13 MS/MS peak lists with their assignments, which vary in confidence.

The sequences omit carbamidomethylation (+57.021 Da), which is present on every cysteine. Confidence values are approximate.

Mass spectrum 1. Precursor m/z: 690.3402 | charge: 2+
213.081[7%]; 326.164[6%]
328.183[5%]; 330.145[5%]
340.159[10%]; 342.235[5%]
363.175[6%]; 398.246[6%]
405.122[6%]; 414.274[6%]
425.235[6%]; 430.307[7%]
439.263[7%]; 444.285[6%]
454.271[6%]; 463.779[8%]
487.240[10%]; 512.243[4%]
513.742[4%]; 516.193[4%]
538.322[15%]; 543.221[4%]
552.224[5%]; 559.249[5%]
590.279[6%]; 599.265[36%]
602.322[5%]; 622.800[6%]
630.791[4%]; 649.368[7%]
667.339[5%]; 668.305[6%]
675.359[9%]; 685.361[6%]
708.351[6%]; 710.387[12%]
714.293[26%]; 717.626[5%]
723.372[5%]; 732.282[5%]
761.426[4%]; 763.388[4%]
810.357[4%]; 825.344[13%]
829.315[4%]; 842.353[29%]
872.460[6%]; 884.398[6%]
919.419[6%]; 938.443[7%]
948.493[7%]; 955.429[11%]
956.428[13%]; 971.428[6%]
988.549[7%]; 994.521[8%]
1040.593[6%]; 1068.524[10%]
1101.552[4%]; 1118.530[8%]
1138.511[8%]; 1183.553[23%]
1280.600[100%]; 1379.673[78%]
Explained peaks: y4 (512.243) | y5 (599.265) | y6 (714.293) | y7 (842.353) | y8 (955.429) | y9 (1068.524) | y10 (1183.553) | y11 (1280.600) | b4 (425.235) | b5 (538.322) | b6-NH3 (649.368) | b7-H2O (763.388) | parent (1379.673) | internal-DSDS (405.122) | y8 13C (956.428)
Sequences that fit:
1. VPDLIQDSDSYK | 0.99
Chemical formula: C60H94N14O23; Mass error: +3.1 ppm; Matched intensity: 54%; Bonds covered: 8 of 11; Source protein: SPEM family member 3 (Spem3, A0A1B0GT45); Observed mass: 1378.666 Da

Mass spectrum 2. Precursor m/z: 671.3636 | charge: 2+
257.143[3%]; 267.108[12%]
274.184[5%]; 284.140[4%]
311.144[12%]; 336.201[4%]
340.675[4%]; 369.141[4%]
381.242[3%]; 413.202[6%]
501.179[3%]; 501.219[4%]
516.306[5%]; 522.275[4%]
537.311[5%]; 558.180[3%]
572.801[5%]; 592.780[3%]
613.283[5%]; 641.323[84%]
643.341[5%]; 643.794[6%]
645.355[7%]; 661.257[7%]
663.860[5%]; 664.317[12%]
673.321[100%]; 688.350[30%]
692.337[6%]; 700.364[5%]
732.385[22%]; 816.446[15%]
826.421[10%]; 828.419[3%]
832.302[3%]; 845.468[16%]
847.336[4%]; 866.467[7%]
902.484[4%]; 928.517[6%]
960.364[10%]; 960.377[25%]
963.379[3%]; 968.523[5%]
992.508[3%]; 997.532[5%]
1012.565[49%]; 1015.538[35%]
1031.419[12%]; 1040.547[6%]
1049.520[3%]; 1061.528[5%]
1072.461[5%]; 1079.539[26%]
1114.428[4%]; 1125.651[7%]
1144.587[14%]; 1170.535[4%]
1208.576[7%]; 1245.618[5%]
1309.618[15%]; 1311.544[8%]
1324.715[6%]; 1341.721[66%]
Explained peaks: y6 (688.350) | y7 (816.446) | y9 (1012.565) | y10 (1125.651) | b8 (866.467) | parent (1341.721)
Sequences that fit:
1. ESLPVKPDTVEK | 0.90
Chemical formula: C59H100N14O21; Mass error: -4.5 ppm; Matched intensity: 23%; Bonds covered: 5 of 11; Source protein: Protein DENND6A (Dennd6a, Q8BH65); Observed mass: 1340.713 Da

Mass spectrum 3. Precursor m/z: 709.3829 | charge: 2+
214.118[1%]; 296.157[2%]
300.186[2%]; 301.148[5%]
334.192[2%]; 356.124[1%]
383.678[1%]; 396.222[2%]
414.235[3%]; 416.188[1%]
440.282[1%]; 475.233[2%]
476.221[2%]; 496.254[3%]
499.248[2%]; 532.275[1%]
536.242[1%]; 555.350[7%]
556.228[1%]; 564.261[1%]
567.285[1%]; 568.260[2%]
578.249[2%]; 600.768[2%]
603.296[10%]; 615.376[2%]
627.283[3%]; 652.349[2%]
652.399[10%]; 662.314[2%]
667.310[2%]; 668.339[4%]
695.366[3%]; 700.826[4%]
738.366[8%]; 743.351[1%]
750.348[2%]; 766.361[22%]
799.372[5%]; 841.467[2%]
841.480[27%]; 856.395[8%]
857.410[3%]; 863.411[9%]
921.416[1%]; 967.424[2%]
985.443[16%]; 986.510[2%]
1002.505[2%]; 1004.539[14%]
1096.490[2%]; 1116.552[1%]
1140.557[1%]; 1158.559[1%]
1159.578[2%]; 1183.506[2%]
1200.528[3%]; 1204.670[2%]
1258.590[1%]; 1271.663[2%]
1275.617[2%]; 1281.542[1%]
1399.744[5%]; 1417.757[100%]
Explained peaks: y5 (555.350) | y6 (652.399) | b4 (475.233) | b5 (603.296) | b6 (766.361) | b6++ (383.678) | b7 (863.411) | b10 (1158.559) | b11 (1271.663) | y4-H2O (440.282) | b10-H2O (1140.557) | a6 (738.366) | parent (1417.757) | internal-PPT (296.157)
Sequences that fit:
1. RGFNQYPPPTLK | 0.99
Chemical formula: C66H100N18O17; Mass error: -0.1 ppm; Matched intensity: 52%; Bonds covered: 6 of 11; Source protein: Collagen alpha-5(VI) chain (Col6a5, A6H584); Observed mass: 1416.751 Da

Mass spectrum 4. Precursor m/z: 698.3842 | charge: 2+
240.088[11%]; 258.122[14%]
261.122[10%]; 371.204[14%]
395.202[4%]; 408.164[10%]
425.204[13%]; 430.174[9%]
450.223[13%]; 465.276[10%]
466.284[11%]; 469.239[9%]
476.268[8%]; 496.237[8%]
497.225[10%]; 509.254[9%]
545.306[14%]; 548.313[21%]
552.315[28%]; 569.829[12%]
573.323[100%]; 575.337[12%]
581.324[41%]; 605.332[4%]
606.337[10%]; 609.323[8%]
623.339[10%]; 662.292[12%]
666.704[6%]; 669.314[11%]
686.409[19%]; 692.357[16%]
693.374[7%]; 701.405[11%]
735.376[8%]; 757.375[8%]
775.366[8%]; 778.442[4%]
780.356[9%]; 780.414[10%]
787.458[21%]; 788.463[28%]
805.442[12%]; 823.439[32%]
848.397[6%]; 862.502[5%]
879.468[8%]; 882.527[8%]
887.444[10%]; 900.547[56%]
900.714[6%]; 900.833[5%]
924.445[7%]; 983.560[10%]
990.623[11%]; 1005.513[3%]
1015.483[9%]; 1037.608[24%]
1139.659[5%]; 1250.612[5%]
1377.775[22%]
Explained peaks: y7 (787.458) | y8 (900.547) | b5 (496.237) | b6 (609.323) | b8 (805.442) | y8-H2O (882.527) | a6 (581.324)
Sequences that fit:
1. FGPHGIPVTVFPK | 0.75
Observed mass: 1394.754 Da

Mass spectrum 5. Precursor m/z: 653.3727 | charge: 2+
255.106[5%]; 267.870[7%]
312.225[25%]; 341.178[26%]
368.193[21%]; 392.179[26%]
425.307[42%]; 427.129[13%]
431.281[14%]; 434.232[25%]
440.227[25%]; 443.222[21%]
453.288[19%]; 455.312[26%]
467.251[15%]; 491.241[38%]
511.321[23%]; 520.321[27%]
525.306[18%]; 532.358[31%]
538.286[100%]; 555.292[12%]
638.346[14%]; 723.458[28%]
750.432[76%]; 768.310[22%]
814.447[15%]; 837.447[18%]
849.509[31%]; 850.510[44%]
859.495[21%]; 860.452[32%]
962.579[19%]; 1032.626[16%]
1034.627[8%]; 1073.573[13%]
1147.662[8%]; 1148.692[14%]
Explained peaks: y4 (538.286) | y6 (750.432) | y7 (849.509) | y8 (962.579) | y11 (1147.662) | b4-H2O (255.106) | internal-VLV (312.225) | internal-LYD (392.179) | internal-LVLV (425.307)
Sequences that fit:
1. GTGGALVLVLYDK | 0.90
Chemical formula: C60H100N14O18; Mass error: -2.4 ppm; Matched intensity: 35%; Bonds covered: 5 of 12; Source protein: ADP/ATP translocase 4 (Slc25a31, Q3V132); Observed mass: 1304.731 Da

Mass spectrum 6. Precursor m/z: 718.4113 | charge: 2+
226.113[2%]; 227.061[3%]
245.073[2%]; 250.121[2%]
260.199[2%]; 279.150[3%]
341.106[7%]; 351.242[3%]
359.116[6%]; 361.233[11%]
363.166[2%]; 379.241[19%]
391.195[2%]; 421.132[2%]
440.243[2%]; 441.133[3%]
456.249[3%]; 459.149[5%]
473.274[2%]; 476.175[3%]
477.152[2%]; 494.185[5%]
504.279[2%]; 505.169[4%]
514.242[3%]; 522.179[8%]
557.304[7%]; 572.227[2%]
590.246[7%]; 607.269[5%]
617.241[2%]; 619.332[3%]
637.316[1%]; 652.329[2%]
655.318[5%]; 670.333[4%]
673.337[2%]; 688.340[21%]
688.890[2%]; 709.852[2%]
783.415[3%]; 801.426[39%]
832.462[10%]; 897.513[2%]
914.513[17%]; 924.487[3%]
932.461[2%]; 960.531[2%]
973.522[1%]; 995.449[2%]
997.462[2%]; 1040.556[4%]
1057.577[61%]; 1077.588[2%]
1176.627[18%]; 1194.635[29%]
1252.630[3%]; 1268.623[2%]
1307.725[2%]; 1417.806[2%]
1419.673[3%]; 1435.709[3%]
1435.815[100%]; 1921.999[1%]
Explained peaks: y7 (832.462) | y8 (960.531) | y9 (1057.577) | y10 (1194.635) | y11 (1307.725) | b3 (379.241) | y9-NH3 (1040.556) | y10-H2O (1176.627) | b3-H2O (361.233) | parent (1435.815)
Sequences that fit:
1. KIHPQTIISGWR | 0.90
Chemical formula: C66H106N20O16; Mass error: -1.1 ppm; Matched intensity: 53%; Bonds covered: 5 of 11; Source protein: T-complex protein 1 subunit beta (Cct2, P80314); Observed mass: 1434.808 Da

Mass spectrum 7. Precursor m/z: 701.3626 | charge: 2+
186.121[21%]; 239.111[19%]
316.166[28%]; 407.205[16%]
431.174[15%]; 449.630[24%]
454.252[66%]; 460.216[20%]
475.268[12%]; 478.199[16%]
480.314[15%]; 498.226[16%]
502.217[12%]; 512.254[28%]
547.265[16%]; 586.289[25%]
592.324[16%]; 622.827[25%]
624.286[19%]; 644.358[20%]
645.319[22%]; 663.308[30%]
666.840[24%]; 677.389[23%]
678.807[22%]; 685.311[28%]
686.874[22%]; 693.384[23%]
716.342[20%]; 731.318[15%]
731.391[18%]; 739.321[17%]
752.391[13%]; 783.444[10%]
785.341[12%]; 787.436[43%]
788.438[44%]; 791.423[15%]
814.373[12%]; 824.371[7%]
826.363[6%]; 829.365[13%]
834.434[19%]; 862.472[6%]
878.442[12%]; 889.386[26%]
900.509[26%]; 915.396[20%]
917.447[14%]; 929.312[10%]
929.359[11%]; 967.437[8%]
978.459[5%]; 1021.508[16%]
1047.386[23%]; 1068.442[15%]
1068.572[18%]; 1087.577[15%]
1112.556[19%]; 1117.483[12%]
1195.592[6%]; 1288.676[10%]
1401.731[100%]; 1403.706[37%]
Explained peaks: y4 (454.252) | y7 (787.436) | y8 (900.509) | b4 (431.174) | b5 (502.217) | y10-H2O (1068.572) | parent (1401.731) | y7 13C (788.438)
Sequences that fit:
1. DSLDALPVHHAAR | 0.90
Chemical formula: C60H96N20O19; Mass error: -3.9 ppm; Matched intensity: 25%; Bonds covered: 4 of 12; Source protein: Espin (Espn, Q9ET47); Observed mass: 1400.711 Da

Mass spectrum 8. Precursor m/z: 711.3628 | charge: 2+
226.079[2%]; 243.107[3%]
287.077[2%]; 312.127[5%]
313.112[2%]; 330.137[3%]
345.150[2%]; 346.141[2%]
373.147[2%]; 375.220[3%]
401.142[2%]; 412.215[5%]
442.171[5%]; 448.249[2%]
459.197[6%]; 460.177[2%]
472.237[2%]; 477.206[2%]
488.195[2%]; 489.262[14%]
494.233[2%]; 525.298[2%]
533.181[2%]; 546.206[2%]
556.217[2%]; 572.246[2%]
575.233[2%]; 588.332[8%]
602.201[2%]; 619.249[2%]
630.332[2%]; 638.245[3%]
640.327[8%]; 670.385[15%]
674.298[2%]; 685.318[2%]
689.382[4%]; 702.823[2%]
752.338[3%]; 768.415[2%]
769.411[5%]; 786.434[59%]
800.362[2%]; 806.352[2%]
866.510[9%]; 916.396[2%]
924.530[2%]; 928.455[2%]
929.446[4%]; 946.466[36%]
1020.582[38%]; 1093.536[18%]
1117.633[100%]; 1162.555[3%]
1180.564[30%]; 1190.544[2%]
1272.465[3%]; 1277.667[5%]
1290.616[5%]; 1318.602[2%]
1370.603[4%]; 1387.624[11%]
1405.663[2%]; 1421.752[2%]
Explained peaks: y6 (670.385) | y8 (866.510) | y10 (1020.582) | y11 (1117.633) | y12 (1277.667) | b6 (556.217) | b8 (752.338) | y12-H2O++ (630.332) | b3-H2O (287.077) | internal-SCPP (442.171)
Sequences that fit:
1. GSCPPGPVPEGVIR | 0.90
Chemical formula: C61H100N18O19S; Mass error: -1.6 ppm; Matched intensity: 38%; Bonds covered: 5 of 13; Source protein: Glutathione S-transferase omega-2 (Gsto2, Q8K2Q2); Observed mass: 1420.711 Da

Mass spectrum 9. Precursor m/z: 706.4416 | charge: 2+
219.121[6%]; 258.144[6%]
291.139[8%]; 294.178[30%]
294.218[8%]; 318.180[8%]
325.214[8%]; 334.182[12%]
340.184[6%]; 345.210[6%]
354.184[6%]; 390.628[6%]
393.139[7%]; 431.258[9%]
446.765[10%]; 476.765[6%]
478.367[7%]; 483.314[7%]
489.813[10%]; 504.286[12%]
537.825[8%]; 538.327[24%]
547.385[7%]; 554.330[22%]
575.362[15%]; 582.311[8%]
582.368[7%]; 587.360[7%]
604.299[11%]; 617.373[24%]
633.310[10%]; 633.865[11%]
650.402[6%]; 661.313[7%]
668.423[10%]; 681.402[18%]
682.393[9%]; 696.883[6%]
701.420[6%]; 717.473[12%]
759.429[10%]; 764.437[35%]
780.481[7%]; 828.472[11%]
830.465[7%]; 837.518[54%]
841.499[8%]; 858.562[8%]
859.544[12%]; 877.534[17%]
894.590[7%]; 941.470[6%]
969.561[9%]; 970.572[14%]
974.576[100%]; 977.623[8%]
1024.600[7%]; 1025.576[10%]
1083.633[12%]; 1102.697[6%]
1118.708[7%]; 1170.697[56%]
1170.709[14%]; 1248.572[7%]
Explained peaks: y2 (294.178) | y4 (554.330) | y7 (837.518) | y8 (974.576) | y10 (1170.709) | b5 (575.362) | b8 (858.562) | b10 (1118.708) | internal-PVHGL (504.286) | internal-PVHGLI (617.373)
Sequences that fit:
1. LKPVHGLIFLFK | 0.90
Chemical formula: C72H114N16O13; Mass error: -4.6 ppm; Matched intensity: 34%; Bonds covered: 5 of 11; Source protein: Ubiquitin carboxyl-terminal hydrolase isozyme L5 (Uchl5, Q9WUP7); Observed mass: 1410.869 Da

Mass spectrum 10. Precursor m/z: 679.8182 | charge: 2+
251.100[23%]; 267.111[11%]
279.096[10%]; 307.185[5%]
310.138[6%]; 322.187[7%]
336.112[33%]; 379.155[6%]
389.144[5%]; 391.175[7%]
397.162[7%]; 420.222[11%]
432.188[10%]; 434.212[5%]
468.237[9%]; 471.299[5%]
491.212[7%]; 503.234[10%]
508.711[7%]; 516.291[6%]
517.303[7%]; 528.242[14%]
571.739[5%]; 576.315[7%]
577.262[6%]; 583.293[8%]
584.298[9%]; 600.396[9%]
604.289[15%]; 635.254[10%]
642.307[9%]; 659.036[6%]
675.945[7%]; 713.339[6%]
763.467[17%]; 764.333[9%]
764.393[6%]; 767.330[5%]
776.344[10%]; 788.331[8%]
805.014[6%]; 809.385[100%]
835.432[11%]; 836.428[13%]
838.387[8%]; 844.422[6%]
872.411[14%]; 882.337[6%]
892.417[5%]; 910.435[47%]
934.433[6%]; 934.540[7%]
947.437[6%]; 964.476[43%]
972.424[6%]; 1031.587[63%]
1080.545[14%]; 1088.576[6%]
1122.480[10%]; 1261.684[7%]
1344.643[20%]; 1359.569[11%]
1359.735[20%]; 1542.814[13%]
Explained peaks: y3 (420.222) | y4 (583.293) | y6 (809.385) | y7 (910.435) | y9 (1080.545) | b2 (279.096) | b7 (776.344) | y7-H2O (892.417) | a2 (251.100) | internal-TPEY (491.212)
Sequences that fit:
1. DYGITPEYICK | 0.99
Chemical formula: C61H91N13O20S; Mass error: -0.4 ppm; Matched intensity: 29%; Bonds covered: 5 of 10; Source protein: Enkurin (Enkur, Q6SP97); Observed mass: 1357.622 Da

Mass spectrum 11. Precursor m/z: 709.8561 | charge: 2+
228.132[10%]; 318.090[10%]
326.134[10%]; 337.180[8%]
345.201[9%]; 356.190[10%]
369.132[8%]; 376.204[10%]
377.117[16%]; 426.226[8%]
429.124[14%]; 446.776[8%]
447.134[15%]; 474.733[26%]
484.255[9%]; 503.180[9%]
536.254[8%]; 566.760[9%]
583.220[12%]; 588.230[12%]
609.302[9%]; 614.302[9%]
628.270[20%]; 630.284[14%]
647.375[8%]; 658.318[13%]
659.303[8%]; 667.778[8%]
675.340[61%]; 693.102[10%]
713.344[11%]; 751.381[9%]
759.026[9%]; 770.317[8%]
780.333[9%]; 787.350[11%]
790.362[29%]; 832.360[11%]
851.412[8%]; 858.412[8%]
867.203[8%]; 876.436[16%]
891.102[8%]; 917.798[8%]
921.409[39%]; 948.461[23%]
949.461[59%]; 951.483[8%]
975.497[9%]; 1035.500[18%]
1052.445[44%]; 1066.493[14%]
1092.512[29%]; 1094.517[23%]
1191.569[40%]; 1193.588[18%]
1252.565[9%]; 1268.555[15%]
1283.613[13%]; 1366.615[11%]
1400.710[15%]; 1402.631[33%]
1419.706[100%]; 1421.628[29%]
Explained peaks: y7 (851.412) | y8 (948.461) | y8++ (474.733) | y9 (1035.500) | y10 (1092.512) | y11 (1191.569) | b2 (228.132)
Sequences that fit:
1. VQVGSPGCCIITK | 0.90
Chemical formula: C59H103N17O19S2; Mass error: -5.7 ppm; Matched intensity: 14%; Bonds covered: 5 of 12; Source protein: Ciliogenesis-associated TTC17-interacting protein (Catip, B9EKE5); Observed mass: 1417.698 Da

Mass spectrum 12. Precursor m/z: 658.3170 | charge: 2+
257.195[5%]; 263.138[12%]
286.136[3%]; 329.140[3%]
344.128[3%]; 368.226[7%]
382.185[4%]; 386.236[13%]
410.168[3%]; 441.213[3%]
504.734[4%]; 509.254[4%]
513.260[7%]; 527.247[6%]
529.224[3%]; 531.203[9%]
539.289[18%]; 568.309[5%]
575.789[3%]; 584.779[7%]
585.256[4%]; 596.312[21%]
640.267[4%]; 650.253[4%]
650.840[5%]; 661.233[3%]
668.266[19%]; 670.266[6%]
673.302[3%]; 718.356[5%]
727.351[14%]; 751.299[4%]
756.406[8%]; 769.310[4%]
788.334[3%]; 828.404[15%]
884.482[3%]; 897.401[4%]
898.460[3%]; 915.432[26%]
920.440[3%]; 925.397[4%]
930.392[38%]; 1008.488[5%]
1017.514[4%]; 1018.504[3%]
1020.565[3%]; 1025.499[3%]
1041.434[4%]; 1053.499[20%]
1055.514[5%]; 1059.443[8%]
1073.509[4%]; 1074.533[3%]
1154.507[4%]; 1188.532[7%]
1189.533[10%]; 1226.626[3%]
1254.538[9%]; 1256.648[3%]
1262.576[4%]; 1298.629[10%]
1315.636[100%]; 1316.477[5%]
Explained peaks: y2 (263.138) | y5 (673.302) | y7 (930.392) | y8 (1059.443) | b2 (257.195) | b3 (386.236) | b8 (1053.499) | b8++ (527.247) | b9++ (575.789) | y3-H2O (382.185) | y8-H2O (1041.434) | y9-H2O++ (585.256) | b3-H2O (368.226) | a8 (1025.499) | internal-PCCL (531.203) | internal-PCCLH (668.266)
Sequences that fit:
1. KKEPCCLHPF | 0.99
Chemical formula: C58H90N16O15S2; Mass error: -1.4 ppm; Matched intensity: 29%; Bonds covered: 5 of 9; Source protein: Sperm-associated antigen 11B (Spag11b, Q3UW43); Observed mass: 1314.619 Da

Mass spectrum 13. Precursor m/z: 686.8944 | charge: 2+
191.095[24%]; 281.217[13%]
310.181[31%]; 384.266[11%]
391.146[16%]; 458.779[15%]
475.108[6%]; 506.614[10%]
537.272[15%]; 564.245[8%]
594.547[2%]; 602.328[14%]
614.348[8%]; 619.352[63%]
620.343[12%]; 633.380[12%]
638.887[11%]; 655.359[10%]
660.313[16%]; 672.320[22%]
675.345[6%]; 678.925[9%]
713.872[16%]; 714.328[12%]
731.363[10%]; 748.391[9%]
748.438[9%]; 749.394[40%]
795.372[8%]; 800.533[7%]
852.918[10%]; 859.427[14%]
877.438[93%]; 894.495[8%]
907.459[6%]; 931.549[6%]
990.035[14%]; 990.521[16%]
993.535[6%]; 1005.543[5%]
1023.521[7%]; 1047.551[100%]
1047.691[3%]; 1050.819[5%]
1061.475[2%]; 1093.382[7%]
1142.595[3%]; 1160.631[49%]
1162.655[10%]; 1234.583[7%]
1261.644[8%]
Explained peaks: y5 (619.352) | y6 (748.391) | y7 (877.438) | y8 (990.521) | y9 (1047.551) | y10 (1160.631) | y5-NH3 (602.328) | y6-NH3 (731.363) | y7-H2O (859.427)
Sequences that fit:
1. VLLGIEEPLFSR | 0.99
Chemical formula: C64H105N15O18; Mass error: -1.4 ppm; Matched intensity: 45%; Bonds covered: 6 of 11; Source protein: Sterile alpha motif domain-containing protein 15 (Samd15, F6XZJ7); Observed mass: 1371.774 Da

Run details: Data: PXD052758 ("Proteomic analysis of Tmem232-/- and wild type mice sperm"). Taxonomy: Mus musculus. The study asks how loss of the transmembrane protein TMEM232 causes immotile, malformed sperm and male infertility in mice. Sperm from caudal epididymides of three Tmem232 knockout and three wild-type adult mice were compared by TMT-labelled quantitative proteomics. Protein cleavage by trypsin. The instrument used was timsTOF Pro. The software merged each recognised isotope cluster into one peak at charge 1.